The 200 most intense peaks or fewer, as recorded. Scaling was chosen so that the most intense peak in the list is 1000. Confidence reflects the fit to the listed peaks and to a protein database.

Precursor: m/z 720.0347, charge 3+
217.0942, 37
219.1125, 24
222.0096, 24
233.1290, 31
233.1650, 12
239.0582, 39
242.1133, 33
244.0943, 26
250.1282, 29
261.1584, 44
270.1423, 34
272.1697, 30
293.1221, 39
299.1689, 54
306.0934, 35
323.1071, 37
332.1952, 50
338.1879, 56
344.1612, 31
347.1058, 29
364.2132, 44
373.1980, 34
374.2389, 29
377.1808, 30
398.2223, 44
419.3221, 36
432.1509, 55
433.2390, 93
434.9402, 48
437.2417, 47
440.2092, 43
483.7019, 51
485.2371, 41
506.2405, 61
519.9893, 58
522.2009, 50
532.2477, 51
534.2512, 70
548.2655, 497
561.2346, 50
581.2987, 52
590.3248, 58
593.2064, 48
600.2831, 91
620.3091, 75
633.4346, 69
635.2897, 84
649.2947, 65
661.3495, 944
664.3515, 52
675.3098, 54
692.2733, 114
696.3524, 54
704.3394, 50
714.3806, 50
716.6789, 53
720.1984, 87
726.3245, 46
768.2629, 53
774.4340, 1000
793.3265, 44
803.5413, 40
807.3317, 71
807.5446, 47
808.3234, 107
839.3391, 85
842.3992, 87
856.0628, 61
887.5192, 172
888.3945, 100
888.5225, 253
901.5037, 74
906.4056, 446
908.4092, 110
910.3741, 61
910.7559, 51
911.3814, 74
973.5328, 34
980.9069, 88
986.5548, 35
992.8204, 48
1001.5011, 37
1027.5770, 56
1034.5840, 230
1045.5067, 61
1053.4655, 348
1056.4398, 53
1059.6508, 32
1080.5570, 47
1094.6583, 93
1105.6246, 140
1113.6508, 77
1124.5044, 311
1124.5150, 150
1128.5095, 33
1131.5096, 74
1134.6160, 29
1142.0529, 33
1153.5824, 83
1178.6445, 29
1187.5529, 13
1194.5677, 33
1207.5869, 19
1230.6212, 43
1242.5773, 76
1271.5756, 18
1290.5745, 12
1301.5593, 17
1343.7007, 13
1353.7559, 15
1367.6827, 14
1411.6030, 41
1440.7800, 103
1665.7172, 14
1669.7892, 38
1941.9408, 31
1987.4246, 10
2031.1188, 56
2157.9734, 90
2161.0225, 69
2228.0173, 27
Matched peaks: y2 (261.1584), y3 (332.1952), y4 (433.2390), y5 (548.2655), y6 (661.3495), y7 (774.4340), y8 (887.5192), y9 (1034.5840), y10 (1105.6246), b4 (522.2009), b5 (635.2897), b7 (807.3317), b8 (906.4056), b9 (1053.4655), b10 (1124.5150), b11 (1271.5756), b8-H2O (888.3945), b11-CH4SO (1207.5869), int. FA (219.1125)
Putative IDs:
- TIC[Carbamidomethyl]M[Oxidation]LDGVFAFILLDTANK - 99%
Modified residues: carbamidomethylation on C3 and oxidation on M4 | Molecular formula: C97H156N22O29S2 | Calculated monoisotopic mass: 2157.0850 Da | Mass error: -1.3 ppm | Backbone bonds with an ion: 13 of 18 | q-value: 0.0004 | Protein: Asparagine synthetase [glutamine-hydrolyzing] (Asns, Q61024) | Residues: 113-131 | Precursor neutral mass: 2157.082 Da | Stretches of unproven order: T1-M4, D6-G7, N18-K19

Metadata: Source organism: Mus musculus. The sample: treatment: proximity-dependent biotinylation of Lima1 interactors; extract: anti-biotin antibody enrichment of biotinylated peptides. enzyme=trypsin. These spectra were measured on timsTOF Pro. Peaks come from MaxQuant's processed lists, in which most multiply charged fragments are given as 1+.